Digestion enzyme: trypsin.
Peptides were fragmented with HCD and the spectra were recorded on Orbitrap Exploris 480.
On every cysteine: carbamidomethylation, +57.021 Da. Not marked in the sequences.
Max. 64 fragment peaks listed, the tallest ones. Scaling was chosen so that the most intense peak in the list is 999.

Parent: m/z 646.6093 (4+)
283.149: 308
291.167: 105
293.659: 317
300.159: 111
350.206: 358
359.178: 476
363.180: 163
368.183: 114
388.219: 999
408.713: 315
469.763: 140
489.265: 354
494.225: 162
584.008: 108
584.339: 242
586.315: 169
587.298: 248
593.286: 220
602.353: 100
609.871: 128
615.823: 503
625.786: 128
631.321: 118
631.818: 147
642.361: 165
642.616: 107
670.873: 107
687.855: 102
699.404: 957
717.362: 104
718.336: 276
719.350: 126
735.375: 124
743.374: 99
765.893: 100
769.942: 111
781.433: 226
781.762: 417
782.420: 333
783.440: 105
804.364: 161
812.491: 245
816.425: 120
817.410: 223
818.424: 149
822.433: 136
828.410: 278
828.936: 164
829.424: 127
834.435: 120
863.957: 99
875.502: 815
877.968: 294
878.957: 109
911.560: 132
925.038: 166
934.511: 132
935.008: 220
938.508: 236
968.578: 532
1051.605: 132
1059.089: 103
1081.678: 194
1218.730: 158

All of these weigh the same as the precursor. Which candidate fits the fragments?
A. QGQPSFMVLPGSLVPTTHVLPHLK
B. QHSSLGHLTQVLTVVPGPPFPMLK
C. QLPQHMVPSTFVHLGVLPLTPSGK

Which one? C, QLPQHMVPSTFVHLGVLPLTPSGK.

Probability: 0.99
Peaks accounted for: 388.219 (y4) | 699.404 (y7) | 875.502 (y17²⁺) | 968.578 (y10) | 359.178 (b6-H2O²⁺) | 781.762 (y22³⁺ isotope) | 350.206 (y7²⁺) | 489.265 (y5) | 293.659 (b5-H2O²⁺) | 408.713 (b7-H2O²⁺) | 877.968 (b16-NH3²⁺) | 828.410 (b15-NH3²⁺) | 718.336 (b6-NH3) | 587.298 (b5-NH3) | 812.491 (y8) | 584.339 (y6-H2O) | 781.433 (y22³⁺) | 817.410 (b7-NH3) | 935.008 (b17-NH3²⁺ isotope) | 593.286 (PQHMV internal) | 1081.678 (y11) | 586.315 (b5-H2O) | 925.038 (y18²⁺) | 642.361 (parent-NH3⁴⁺) | 363.180 (PQH internal) | 1218.730 (y12) | 911.560 (y9) | 934.511 (b17-NH3²⁺) | 609.871 (y12²⁺) | 735.375 (b6) | 816.425 (b7-H2O) | 834.435 (b7) | 368.183 (b6²⁺) | 584.008 (y17³⁺) | 642.616 (parent-NH3⁴⁺ isotope) | 291.167 (y3) | 717.362 (b6-H2O) | 1059.089 (y20²⁺) | 602.353 (y6) | 743.374 (b13-NH3²⁺)